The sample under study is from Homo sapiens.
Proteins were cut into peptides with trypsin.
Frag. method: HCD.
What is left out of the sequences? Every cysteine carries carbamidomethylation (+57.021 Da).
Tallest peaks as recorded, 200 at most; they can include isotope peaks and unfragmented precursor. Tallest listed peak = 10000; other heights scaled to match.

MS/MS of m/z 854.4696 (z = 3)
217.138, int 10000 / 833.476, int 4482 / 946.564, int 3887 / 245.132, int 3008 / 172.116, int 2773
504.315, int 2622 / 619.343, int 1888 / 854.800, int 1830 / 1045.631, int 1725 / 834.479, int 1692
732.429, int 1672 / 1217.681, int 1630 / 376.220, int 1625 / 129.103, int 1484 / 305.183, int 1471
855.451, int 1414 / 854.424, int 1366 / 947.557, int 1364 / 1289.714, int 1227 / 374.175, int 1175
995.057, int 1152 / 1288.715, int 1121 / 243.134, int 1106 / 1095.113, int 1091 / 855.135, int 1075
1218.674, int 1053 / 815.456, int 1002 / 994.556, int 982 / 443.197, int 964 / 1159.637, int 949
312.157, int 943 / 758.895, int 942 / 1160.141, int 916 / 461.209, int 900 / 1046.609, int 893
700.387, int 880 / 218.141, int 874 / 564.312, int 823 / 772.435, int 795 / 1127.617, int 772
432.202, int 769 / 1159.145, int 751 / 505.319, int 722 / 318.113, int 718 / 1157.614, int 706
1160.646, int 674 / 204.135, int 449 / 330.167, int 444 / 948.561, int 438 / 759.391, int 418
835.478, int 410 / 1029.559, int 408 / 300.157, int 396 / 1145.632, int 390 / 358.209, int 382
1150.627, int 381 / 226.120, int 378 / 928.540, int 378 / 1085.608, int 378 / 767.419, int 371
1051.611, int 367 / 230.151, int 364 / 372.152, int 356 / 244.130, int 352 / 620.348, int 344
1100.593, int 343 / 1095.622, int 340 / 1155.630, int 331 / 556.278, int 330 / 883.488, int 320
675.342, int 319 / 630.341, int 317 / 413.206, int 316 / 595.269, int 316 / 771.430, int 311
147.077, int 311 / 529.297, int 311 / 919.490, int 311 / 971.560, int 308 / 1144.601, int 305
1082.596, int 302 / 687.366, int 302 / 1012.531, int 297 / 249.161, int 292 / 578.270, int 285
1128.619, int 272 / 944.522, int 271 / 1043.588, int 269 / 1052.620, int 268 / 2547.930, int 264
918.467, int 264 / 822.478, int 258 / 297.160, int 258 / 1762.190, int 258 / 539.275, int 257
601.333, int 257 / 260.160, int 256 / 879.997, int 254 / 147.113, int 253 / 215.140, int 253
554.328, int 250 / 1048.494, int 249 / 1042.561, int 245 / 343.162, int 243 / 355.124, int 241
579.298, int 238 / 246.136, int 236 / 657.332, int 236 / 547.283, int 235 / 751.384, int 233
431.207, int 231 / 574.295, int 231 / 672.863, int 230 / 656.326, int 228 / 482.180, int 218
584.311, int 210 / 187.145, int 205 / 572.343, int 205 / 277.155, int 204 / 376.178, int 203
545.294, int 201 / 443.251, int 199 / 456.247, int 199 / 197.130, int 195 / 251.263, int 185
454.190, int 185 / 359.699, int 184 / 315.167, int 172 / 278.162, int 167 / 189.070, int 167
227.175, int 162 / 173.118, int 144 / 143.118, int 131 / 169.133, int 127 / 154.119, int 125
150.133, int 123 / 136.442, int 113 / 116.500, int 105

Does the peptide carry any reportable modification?
No modifications to list.

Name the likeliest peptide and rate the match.
MIESLTKDKVQAGDVITIDKATGK (high)

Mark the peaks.
| m/z | ion |
|---|---|
| 147.113 | y1 |
| 204.135 | y2 |
| 305.183 | y3 |
| 376.220 | y4 |
| 504.315 | y5 |
| 619.343 | y6 |
| 732.429 | y7 |
| 833.476 | y8 |
| 946.564 | y9 |
| 1045.631 | y10 |
| 1217.681 | y12 |
| 1288.715 | y13 |
| 822.478 | y16++ |
| 879.997 | y17++ |
| 994.556 | y19++ |
| 1159.145 | y22++ |
| 245.132 | b2 |
| 374.175 | b3 |
| 461.209 | b4 |
| 574.295 | b5 |
| 675.342 | b6 |
| 918.467 | b8 |
| 1145.632 | b10 |
| 672.863 | b12++ |
| 758.895 | b14++ |
| 1029.559 | b19++ |
| 129.103 | y1-H2O |
| 358.209 | y4-H2O |
| 601.333 | y6-H2O |
| 815.456 | y8-H2O |
| 928.540 | y9-H2O |
| 700.387 | y14-NH3++ |
| 1085.608 | y21-H2O++ |
| 1150.627 | y22-NH3++ |
| 443.197 | b4-H2O |
| 556.278 | b5-H2O |
| 657.332 | b6-H2O |
| 1127.617 | b10-H2O |
| 564.312 | b10-H2O++ |
| 217.138 | a2 |
| 187.145 | int(LT-CO) |
| 197.130 | int(LT-H2O) |
| 215.140 | int(LT) |
| 230.151 | int(TK) |
| 243.134 | int(IE) |
| 244.130 | int(KD) |
| 312.157 | int(IES-H2O) |
| 315.167 | int(DKA) |
| 330.167 | int(IES) |
| 343.162 | int(AGDV) |
| 372.152 | int(QAGD) |
| 443.251 | int(IESL) |
| 218.141 | a2 iso1 |
| 246.136 | b2 iso1 |
| 505.319 | y5 iso1 |
| 620.348 | y6 iso1 |
| 759.391 | b14++ iso1 |
| 834.479 | y8 iso1 |
| 835.478 | y8 iso2 |
| 995.057 | y19++ iso1 |
| 1128.619 | b10-H2O iso1 |
| 1218.674 | y12 iso1 |
| 1289.714 | y13 iso1 |

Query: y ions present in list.
y1, y2, y3, y4, y5, y6, y7, y8, y9, y10, y12, y13, y16, y17, y19 and y22.

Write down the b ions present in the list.
b2, b3, b4, b5, b6, b8, b10, b12, b14 and b19.